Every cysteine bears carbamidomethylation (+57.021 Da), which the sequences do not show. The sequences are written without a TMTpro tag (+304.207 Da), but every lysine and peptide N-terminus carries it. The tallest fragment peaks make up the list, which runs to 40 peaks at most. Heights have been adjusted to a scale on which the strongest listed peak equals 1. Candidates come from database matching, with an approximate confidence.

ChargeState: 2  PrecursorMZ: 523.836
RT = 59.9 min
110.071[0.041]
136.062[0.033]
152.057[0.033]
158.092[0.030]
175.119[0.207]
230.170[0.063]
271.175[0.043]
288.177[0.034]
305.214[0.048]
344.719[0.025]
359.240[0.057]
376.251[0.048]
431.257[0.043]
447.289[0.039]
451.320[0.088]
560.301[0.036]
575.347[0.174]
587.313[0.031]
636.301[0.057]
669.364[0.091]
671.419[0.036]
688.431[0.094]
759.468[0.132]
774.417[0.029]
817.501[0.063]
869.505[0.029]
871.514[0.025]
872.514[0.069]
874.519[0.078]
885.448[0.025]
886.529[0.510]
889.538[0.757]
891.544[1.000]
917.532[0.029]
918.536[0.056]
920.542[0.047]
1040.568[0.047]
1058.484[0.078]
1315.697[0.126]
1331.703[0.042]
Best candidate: AAQLAIR (99%)
Calculated monoisotopic mass: 1045.6569 Da; Matched intensity: 20%; Backbone bonds with an ion: 6 of 6; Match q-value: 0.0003; Observed mass: 1045.657 Da; Order not fixed by the main ion series: none
Ion assignments: 175.119 (y1); 359.240 (y3); 671.419 (y6); 376.251 (b1); 447.289 (b2); 575.347 (b3); 688.431 (b4); 759.468 (b5); 158.092 (y1-NH3); 271.175 (y2-NH3); 305.214 (cleaved tag)

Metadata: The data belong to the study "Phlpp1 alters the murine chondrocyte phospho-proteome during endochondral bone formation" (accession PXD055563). Species: Mus musculus. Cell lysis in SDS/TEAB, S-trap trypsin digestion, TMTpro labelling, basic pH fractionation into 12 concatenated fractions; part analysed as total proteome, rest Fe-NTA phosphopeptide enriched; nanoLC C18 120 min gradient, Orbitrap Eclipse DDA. Sample conditions: material: chondrocytes; extract: phosphopeptide enriched (Fe-NTA); fraction: 06. Proteins were proteolysed with trypsin.